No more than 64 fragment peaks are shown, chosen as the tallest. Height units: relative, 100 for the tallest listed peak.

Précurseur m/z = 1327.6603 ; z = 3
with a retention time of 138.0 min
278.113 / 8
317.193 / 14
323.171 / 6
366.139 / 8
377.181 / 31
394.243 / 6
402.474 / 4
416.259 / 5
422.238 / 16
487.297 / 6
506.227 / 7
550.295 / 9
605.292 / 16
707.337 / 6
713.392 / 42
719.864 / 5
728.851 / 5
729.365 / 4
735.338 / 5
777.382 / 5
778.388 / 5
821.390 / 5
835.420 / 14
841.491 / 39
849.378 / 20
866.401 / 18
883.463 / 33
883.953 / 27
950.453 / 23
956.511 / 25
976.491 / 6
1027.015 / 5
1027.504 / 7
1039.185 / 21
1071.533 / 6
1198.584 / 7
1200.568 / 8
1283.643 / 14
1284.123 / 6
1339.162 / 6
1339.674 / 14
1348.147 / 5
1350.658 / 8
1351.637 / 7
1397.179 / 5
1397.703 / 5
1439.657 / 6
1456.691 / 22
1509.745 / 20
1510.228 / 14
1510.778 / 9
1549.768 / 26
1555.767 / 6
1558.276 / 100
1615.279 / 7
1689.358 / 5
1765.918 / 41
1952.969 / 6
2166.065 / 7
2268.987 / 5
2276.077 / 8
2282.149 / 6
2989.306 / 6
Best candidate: VYNLDFNPPQVQGIDDITGEPLVQQEDDKPEAVAAR - firm, 99%
Mods: none; Monoisotopic mass: 3979.9440 Da; Precursor mass error: +3.8 ppm; Bonds covered: 22 of 35; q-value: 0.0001; From protein: Adenylate kinase 4, mitochondrial (Ak4, Q9WUR9); Protein's organism: Mus musculus
Peak identities:
278.113 / 8 [int YN]
317.193 / 14 [y3]
323.171 / 6 [int PPQ]
366.139 / 8 [?]
377.181 / 31 [b3]
394.243 / 6 [?]
402.474 / 4 [?]
416.259 / 5 [y4]
422.238 / 16 [int PPQV]
487.297 / 6 [y5]
506.227 / 7 [int YNLD]
550.295 / 9 [int PPQVQ]
605.292 / 16 [b5]
707.337 / 6 [?]
713.392 / 42 [y7]
719.864 / 5 [y13-H2O²⁺]
728.851 / 5 [y13²⁺]
729.365 / 4 [?]
735.338 / 5 [b6-NH3]
777.382 / 5 [?]
778.388 / 5 [y14²⁺]
821.390 / 5 [?]
835.420 / 14 [?]
841.491 / 39 [y8]
849.378 / 20 [b7-NH3]
866.401 / 18 [b7]
883.463 / 33 [y16²⁺]
883.953 / 27 [?]
950.453 / 23 [?]
956.511 / 25 [y9]
976.491 / 6 [y18²⁺]
1027.015 / 5 [y19²⁺]
1027.504 / 7 [?]
1039.185 / 21 [?]
1071.533 / 6 [y10]
1198.584 / 7 [y22²⁺]
1200.568 / 8 [y11]
1283.643 / 14 [y24²⁺]
1284.123 / 6 [?]
1339.162 / 6 [y25-NH3²⁺]
1339.674 / 14 [y25-NH3²⁺ M+1]
1348.147 / 5 [?]
1350.658 / 8 [?]
1351.637 / 7 [?]
1397.179 / 5 [y26²⁺]
1397.703 / 5 [b12-H2O]
1439.657 / 6 [y13-NH3]
1456.691 / 22 [y13]
1509.745 / 20 [y28²⁺]
1510.228 / 14 [?]
1510.778 / 9 [?]
1549.768 / 26 [y29-NH3²⁺]
1555.767 / 6 [y14]
1558.276 / 100 [y29²⁺]
1615.279 / 7 [y30²⁺]
1689.358 / 5 [?]
1765.918 / 41 [y16]
1952.969 / 6 [?]
2166.065 / 7 [y20]
2268.987 / 5 [?]
2276.077 / 8 [?]
2282.149 / 6 [?]
2989.306 / 6 [?]

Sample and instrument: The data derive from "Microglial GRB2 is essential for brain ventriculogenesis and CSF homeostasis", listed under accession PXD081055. Origin (species): Mus musculus. The study asks how loss of the adaptor protein GRB2 in microglia affects brain development and cerebrospinal fluid homeostasis. Whole brains from control (Grb2 fl/fl) mice and hydrocephalic mice with microglia-specific Grb2 deletion (Cx3cr1-Cre Grb2 fl/fl) were compared by label-free proteomics. Sample details: material: whole brain; genotype: wild type (Grb2 fl/fl control). Digest: trypsin. Fragment spectra were generated by HCD and measured on Q Exactive Plus.